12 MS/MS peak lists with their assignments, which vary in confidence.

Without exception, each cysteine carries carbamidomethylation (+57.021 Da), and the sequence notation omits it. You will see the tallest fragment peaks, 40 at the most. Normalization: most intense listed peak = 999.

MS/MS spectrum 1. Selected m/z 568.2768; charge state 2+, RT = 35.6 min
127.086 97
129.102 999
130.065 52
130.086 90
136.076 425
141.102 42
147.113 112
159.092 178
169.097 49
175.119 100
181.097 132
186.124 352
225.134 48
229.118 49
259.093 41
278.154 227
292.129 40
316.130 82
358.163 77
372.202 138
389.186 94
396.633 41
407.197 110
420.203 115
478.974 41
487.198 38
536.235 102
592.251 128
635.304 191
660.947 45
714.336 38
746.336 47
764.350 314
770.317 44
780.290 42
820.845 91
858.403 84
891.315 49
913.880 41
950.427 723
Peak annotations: 129.10 -> y1-H2O, 130.09 -> y1-NH3, 147.11 -> y1, 159.09 -> immonium W, 169.10 -> b2-NH3, 186.12 -> b2, 229.12 -> internal EV, 259.09 -> internal EE, 278.15 -> y2, 316.13 -> internal WE, 358.16 -> internal EVE, 372.20 -> b3, 389.19 -> y3-H2O, 407.20 -> y3, 536.24 -> y4, 635.30 -> y5, 746.34 -> y6-H2O, 764.35 -> y6, 858.40 -> b7, 950.43 -> y7
Candidate: GKWEVEEMK [confident, 99%]
Intensity explained: 71%

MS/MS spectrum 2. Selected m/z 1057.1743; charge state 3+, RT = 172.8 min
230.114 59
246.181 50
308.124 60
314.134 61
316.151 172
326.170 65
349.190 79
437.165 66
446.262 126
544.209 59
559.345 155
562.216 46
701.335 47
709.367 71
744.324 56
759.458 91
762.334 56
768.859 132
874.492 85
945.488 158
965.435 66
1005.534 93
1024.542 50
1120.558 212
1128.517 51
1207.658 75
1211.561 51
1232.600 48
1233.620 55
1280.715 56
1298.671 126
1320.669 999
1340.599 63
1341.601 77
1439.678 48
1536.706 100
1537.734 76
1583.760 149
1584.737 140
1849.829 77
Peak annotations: 246.18 -> y2, 316.15 -> internal ISD, 446.26 -> y4, 559.35 -> y5, 759.46 -> y7, 874.49 -> y8, 1005.53 -> y9, 1120.56 -> y10, 1233.62 -> y11, 1320.67 -> y12, 1849.83 -> b17
Candidate: QSQISDTSVVLSMDN(deam)SRSLDMDSIIAEVK [unlikely, 35%]; or QSQ(deam)ISDTSVVLSMDNSRSLDMDSIIAEVK [unlikely, 30%]; or Q(deam)SQISDTSVVLSMDNSRSLDMDSIIAEVK [unlikely, 20%]; or QSQISDTSVVLSMDNSRSLDMDSIIAEVK with an M+1 precursor [unlikely, 5%]

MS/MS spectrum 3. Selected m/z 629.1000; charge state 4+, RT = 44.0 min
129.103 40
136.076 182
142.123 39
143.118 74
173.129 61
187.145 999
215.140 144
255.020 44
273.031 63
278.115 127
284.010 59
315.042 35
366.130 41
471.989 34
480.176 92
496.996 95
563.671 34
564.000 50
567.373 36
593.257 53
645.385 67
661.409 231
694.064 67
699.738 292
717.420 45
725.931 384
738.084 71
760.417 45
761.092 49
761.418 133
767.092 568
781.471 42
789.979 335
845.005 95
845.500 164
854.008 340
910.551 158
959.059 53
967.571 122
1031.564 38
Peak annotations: 136.08 -> immonium Y, 187.15 -> a2, 215.14 -> b2, 278.12 -> internal YN, 366.13 -> internal SDY, 480.18 -> internal SDYN, 567.37 -> y10++, 645.39 -> y17+++, 661.41 -> y12++, 699.74 -> y18+++, 717.42 -> y13-NH3++, 725.93 -> y13++, 738.08 -> y19+++, 767.09 -> y20+++, 781.47 -> y14-NH3++, 789.98 -> y14++, 845.01 -> y15-H2O++, 845.50 -> y15-NH3++, 854.01 -> y15++, 910.55 -> y16++, 959.06 -> y17-NH3++, 967.57 -> y17++
Candidate: TLSDYNIQKESTLHLVLRLRGG [probable, 90%]
Intensity explained: 82%

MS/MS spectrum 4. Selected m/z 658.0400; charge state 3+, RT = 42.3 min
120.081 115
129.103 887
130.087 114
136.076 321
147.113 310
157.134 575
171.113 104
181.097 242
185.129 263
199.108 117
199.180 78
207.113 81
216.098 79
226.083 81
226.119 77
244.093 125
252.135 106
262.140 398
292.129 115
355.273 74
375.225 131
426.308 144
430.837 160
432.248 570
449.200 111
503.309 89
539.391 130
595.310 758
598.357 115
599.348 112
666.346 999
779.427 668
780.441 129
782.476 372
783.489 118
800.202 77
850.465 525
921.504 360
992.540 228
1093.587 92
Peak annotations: 129.10 -> a1, 130.09 -> y1-NH3, 136.08 -> immonium Y, 147.11 -> y1, 157.13 -> internal AI-CO, 171.11 -> internal GL, 181.10 -> internal PT-H2O, 185.13 -> internal AI, 199.11 -> internal PT, 216.10 -> internal NE-CO, 226.08 -> internal NE-H2O, 244.09 -> internal NE, 262.14 -> y2, 292.13 -> internal AYG, 375.23 -> y3, 432.25 -> y4, 449.20 -> internal YGLD, 595.31 -> y5, 666.35 -> y6, 779.43 -> y7, 850.47 -> y8, 921.50 -> y9, 992.54 -> y10, 1093.59 -> y11
Candidate: (carb)-LRIINEPTAAAIAYGLDK [probable, 90%]
Intensity explained: 81%

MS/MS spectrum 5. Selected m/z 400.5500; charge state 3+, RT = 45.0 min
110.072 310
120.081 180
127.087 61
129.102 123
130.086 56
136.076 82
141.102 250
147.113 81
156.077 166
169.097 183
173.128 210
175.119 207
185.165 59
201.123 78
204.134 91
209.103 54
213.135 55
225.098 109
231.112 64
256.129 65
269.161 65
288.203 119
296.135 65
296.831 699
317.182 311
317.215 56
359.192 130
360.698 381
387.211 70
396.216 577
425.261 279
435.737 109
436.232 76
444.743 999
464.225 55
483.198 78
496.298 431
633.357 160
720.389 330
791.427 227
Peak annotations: 110.07 -> immonium H, 141.10 -> internal PA-CO, 169.10 -> internal PA, 173.13 -> internal SL-CO, 175.12 -> y1, 201.12 -> internal SL, 209.10 -> internal HA, 213.14 -> y3++, 225.10 -> internal SH, 256.13 -> internal PAS, 288.20 -> y2, 296.14 -> internal ASH, 296.83 -> y8+++, 317.18 -> y5++, 360.70 -> y6++, 387.21 -> y7-H2O++, 396.22 -> y7++, 425.26 -> y3, 435.74 -> y8-H2O++, 436.23 -> y8-NH3++, 444.74 -> y8++, 464.23 -> internal PASHA, 496.30 -> y4, 633.36 -> y5, 720.39 -> y6, 791.43 -> y7
Candidate: (pyro)-QSLPASHAHLR [probable, 90%]
Intensity explained: 83%

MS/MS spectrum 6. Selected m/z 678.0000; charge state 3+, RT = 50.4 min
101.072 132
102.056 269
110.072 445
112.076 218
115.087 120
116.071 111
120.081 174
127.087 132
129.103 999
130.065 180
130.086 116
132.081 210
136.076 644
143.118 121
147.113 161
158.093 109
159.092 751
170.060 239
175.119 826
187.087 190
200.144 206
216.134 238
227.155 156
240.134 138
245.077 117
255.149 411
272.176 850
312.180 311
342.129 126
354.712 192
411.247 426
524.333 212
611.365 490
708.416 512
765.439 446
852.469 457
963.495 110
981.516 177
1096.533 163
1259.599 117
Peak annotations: 101.07 -> immonium Q, 102.06 -> immonium E, 110.07 -> immonium H, 136.08 -> immonium Y, 158.09 -> y1-NH3, 159.09 -> immonium W, 175.12 -> y1, 216.13 -> internal SK, 245.08 -> internal DE, 272.18 -> a2, 312.18 -> y2, 354.71 -> y6++, 411.25 -> y3, 524.33 -> y4, 611.37 -> y5, 708.42 -> y6, 765.44 -> y7, 852.47 -> y8, 963.50 -> y9-H2O, 981.52 -> y9, 1096.53 -> y10, 1259.60 -> y11
Candidate: WISKQEYDESGPSIVHR with an M+1 precursor [likely, 70%]; or WISKQ(deam)EYDESGPSIVHR [unlikely, 20%]
The extra dalton could be deamidation or an isotope peak.

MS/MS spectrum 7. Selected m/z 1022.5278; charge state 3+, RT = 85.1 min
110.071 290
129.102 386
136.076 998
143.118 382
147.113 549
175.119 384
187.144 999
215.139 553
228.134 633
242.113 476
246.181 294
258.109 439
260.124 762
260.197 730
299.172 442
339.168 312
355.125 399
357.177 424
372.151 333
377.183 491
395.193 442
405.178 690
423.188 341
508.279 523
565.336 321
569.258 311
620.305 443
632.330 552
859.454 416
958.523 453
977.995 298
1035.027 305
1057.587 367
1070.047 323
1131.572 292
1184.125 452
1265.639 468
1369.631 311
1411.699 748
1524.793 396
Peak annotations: 110.07 -> immonium H, 129.10 -> y1-H2O, 147.11 -> y1, 187.14 -> a2, 215.14 -> b2, 258.11 -> internal GAE, 260.20 -> y2, 299.17 -> internal NLA, 339.17 -> internal ENL-H2O, 357.18 -> internal ENL, 372.15 -> internal QEN, 569.26 -> b5-NH3, 632.33 -> y6, 859.45 -> y8, 958.52 -> y9, 978.00 -> y19++, 1057.59 -> y10, 1070.05 -> y21++, 1411.70 -> y13, 1524.79 -> y14
Candidate: TIQENLNLALNSASAIGCHVVNIGAEDLK with an M+1 precursor [possible, 55%]; or TIQENLN(deam)LALNSASAIGCHVVNIGAEDLK [unlikely, 20%]; or TIQEN(deam)LNLALNSASAIGCHVVNIGAEDLK [unlikely, 5%]; or something unlisted [unlikely, 20%]

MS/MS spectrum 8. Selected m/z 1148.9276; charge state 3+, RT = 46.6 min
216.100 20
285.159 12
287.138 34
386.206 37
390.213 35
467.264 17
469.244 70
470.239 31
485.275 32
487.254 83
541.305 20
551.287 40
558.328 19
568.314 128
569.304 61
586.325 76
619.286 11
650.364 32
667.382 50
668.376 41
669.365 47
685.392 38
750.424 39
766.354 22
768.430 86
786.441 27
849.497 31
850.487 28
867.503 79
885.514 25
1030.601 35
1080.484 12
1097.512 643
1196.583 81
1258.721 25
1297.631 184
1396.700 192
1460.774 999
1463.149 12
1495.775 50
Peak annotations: 285.16 -> internal NAV, 287.14 -> internal TNA, 386.21 -> internal VTNA, 390.21 -> y3, 619.29 -> y5, 766.35 -> y6, 1080.48 -> y9-NH3, 1097.51 -> y9, 1196.58 -> y10, 1297.63 -> y11, 1396.70 -> y12, 1495.78 -> y13
Candidate: TKMKEIAEAYLGKTVTNAVVTVPAYFNDSQR [probable, 90%]
Intensity explained: 37%

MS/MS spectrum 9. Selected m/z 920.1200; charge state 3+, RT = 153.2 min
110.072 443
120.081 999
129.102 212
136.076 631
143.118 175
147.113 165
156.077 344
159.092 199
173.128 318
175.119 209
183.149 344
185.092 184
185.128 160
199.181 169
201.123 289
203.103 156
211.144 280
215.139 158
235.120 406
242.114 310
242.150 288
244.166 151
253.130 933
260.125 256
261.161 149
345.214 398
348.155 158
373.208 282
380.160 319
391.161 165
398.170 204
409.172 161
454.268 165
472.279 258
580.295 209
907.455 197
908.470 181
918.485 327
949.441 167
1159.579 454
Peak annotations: 110.07 -> immonium H, 136.08 -> immonium Y, 156.08 -> y1, 173.13 -> internal VT-CO, 183.15 -> internal PI-CO, 185.09 -> b2-H2O, 185.13 -> internal AL, 201.12 -> internal VT, 203.10 -> b2, 211.14 -> internal PI, 235.12 -> y2-H2O, 242.11 -> b3-H2O, 253.13 -> y2, 260.13 -> b3, 345.21 -> a4, 373.21 -> b4, 454.27 -> b5-H2O, 472.28 -> b5, 580.30 -> y10++, 949.44 -> y8, 1159.58 -> y10
Candidate: TTGIVM(ox)DSGDGVTHIVPIYEGYALPH [probable, 90%]
Intensity explained: 60%

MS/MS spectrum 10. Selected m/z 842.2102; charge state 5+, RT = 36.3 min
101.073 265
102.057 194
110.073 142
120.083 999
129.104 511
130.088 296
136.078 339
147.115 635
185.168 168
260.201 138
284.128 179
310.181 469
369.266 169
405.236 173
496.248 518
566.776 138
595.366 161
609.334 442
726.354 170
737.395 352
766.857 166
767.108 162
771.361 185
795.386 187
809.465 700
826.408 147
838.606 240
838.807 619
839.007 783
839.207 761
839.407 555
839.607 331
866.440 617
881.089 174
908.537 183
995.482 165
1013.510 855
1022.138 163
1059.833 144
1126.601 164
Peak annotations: 101.07 -> immonium Q, 102.06 -> immonium E, 120.08 -> immonium F, 129.10 -> y1-H2O, 130.09 -> y1-NH3, 136.08 -> immonium Y, 147.12 -> y1, 310.18 -> y2, 496.25 -> y4, 609.33 -> y5, 737.40 -> y6, 866.44 -> y7, 1013.51 -> y8, 1126.60 -> y9
Candidate: CYAKVFDEFKPLVEEPQNLIKQNCELFEQLGEYK with an M+1 precursor [unlikely, 25%]; or CYAKVFDEFKPLVEEPQNLIKQN(deam)CELFEQLGEYK [unlikely, 10%]; or CYAKVFDEFKPLVEEPQN(deam)LIKQNCELFEQLGEYK [unlikely, 10%]; or CYAKVFDEFKPLVEEPQNLIKQ(deam)NCELFEQLGEYK [unlikely, 5%]; or something unlisted [possible, 50%]

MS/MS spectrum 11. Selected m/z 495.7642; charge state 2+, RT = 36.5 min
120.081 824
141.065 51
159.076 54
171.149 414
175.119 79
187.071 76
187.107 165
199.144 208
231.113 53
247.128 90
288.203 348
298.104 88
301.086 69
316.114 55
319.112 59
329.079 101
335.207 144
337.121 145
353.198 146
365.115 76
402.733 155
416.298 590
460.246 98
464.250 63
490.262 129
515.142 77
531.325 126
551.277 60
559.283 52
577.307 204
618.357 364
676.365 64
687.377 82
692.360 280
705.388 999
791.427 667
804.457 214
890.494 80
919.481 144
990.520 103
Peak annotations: 159.08 -> a2, 187.07 -> b2, 353.20 -> y6++, 402.73 -> y7++, 416.30 -> y3, 460.25 -> y8++, 531.33 -> y4, 618.36 -> y5, 687.38 -> y6-H2O, 705.39 -> y6, 804.46 -> y7, 919.48 -> y8, 990.52 -> precursor
Candidate: ADVSSDLRK [confident, 99%]
Intensity explained: 40%

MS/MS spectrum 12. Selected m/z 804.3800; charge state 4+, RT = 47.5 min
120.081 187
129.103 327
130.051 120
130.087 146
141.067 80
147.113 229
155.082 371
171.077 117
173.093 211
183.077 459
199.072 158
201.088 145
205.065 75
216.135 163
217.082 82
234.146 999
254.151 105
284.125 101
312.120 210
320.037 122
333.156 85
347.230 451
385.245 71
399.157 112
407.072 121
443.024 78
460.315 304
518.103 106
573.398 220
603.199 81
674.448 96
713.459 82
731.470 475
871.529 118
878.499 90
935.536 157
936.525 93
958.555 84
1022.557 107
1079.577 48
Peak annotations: 120.08 -> immonium F, 129.10 -> y1-H2O, 130.09 -> y1-NH3, 147.11 -> y1, 199.07 -> b2-H2O, 205.07 -> internal GM(ox), 216.14 -> y2-H2O, 217.08 -> b2, 234.15 -> y2, 333.16 -> internal QGF, 347.23 -> y3, 385.25 -> internal GTLL, 460.32 -> y4, 573.40 -> y5, 674.45 -> y6, 713.46 -> y7-H2O, 731.47 -> y7, 871.53 -> y9-CH4SO, 878.50 -> y8, 958.56 -> y10-CH4SO, 1022.56 -> y10, 1079.58 -> y11
Candidate: SESCDCLQGFQLTHSLGGGTGSGM(ox)GTLLISK [probable, 90%]
Intensity explained: 62%

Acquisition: The sample was sourced from Homo sapiens. Fragmentation mode: HCD.